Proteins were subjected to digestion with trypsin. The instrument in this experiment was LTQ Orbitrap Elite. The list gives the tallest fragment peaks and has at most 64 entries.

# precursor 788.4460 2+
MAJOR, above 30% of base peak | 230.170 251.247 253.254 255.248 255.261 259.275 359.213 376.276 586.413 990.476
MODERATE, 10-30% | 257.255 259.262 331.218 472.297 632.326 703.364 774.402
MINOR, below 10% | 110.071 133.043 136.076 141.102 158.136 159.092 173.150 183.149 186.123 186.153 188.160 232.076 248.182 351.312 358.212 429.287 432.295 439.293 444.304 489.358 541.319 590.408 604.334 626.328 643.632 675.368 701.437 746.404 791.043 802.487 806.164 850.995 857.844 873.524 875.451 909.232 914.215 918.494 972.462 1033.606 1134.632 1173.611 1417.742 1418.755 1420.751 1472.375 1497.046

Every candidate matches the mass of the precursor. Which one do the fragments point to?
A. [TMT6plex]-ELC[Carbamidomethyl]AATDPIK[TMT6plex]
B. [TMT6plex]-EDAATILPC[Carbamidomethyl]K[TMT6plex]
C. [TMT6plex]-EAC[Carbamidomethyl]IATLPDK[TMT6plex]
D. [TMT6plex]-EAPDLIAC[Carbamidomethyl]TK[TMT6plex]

Which one? A, [TMT6plex]-ELC[Carbamidomethyl]AATDPIK[TMT6plex]. How many b and y ions does each candidate match? 13 for A, 2 for B, 8 for C and 2 for D.

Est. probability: 99%
Explained peaks: imm(C(cam)) (133.04), whole tag (230.17), a1 (331.22), b1 (359.21), y1 (376.28), a2 (444.30), b2 (472.30), y2 (489.36), y3 (586.41), a3 (604.33), b3 (632.33), a4 (675.37), y4 (701.44), b4 (703.36), a5 (746.40), b5 (774.40), y5 (802.49), y6 (873.52), b6 (875.45), b7-18 (972.46), b7 (990.48)